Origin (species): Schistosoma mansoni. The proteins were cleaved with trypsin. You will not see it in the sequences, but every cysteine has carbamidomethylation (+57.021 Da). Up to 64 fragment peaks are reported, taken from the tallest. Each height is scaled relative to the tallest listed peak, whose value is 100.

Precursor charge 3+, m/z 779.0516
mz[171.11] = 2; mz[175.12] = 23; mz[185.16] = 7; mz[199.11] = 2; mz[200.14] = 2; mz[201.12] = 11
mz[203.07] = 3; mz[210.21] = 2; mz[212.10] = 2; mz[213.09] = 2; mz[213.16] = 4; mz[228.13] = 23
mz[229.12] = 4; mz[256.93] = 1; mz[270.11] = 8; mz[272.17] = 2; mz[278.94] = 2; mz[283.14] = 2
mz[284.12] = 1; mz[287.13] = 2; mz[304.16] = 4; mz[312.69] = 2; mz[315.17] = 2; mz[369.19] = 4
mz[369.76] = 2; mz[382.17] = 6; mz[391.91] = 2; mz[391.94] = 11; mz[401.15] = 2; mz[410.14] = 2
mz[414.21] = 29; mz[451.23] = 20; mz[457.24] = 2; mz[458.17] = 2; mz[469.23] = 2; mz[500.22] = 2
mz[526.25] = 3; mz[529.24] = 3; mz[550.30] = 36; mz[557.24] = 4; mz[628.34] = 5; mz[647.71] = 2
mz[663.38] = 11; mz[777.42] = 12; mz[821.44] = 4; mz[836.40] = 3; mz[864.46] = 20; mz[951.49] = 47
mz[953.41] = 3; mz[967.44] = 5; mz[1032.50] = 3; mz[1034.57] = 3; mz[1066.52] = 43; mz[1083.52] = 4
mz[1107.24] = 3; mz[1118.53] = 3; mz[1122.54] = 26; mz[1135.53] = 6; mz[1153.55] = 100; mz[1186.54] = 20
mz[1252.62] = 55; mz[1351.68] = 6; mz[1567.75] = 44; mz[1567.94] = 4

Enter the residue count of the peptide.
Peptide length = 21 residues.

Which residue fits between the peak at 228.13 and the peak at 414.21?
Observed 186.08, residue mass 186.08, matched to tryptophan (W).

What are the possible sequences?
INWLGPDGMVVSDSSNIVFER (prob. 99%)

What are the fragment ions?
171.11 [int(LG)] | 175.12 [y1] | 185.16 [int(IV-CO)] | 200.14 [a2] | 203.07 [int(SD)] | 213.09 [int(PD)] | 213.16 [int(IV)] | 228.13 [b2] | 270.11 [int(GPD)] | 287.13 [y2-NH3] | 304.16 [y2] | 315.17 [int(SNI)] | 401.15 [int(PDGM)] | 414.21 [b3] | 451.23 [y3] | 500.22 [int(PDGMV)] | 550.30 [y4] | 663.38 [y5] | 777.42 [y6] | 836.40 [b8-NH3] | 864.46 [y7] | 951.49 [y8] | 967.44 [b9-NH3] | 1066.52 [y9] | 1135.53 [y10-H2O] | 1153.55 [y10] | 1252.62 [y11] | 1351.68 [y12]

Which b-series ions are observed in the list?
b2 and b3.

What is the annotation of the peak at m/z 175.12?
m/z 175.12 is labelled y1, which refers to the last residue (R), charge 1+.

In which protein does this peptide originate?
Basement membrane-specific heparan sulfate proteoglycan core protein (A0A5K4FGK9), residues 426 to 446; number of other genes with the same peptide: 3.

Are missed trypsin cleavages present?
Count: 0.